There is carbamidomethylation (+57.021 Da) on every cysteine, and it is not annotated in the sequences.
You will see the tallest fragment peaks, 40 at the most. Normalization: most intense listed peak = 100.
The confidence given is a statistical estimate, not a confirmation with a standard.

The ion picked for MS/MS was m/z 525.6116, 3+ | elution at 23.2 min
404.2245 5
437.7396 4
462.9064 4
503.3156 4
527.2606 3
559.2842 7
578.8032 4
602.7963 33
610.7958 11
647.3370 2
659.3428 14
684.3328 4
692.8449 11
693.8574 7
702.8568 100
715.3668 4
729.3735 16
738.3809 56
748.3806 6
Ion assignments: [(437.7396, "y7++"), (559.2842, "y9++"), (602.7963, "y10++"), (659.3428, "y11++"), (693.8574, "y12-H2O++"), (702.8568, "y12++"), (729.3735, "y13-H2O++"), (738.3809, "y13++")]
Peptide call: VASLSNELSVERDR - probable, 90%
Modified residues: none | Chemical formula: C64H111N21O25 | Precursor mass error: +4.4 ppm | Bonds covered: 6 of 13 | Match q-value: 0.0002 | Residues the ladder does not order: N6-E7, L8-R14

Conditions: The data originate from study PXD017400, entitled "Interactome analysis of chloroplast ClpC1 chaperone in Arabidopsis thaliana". Sample from Arabidopsis thaliana. Conditions of this sample: material: rosette leaf, StrepTactin affinity eluate. Cleavage enzyme: trypsin. The peptides were measured on Q Exactive.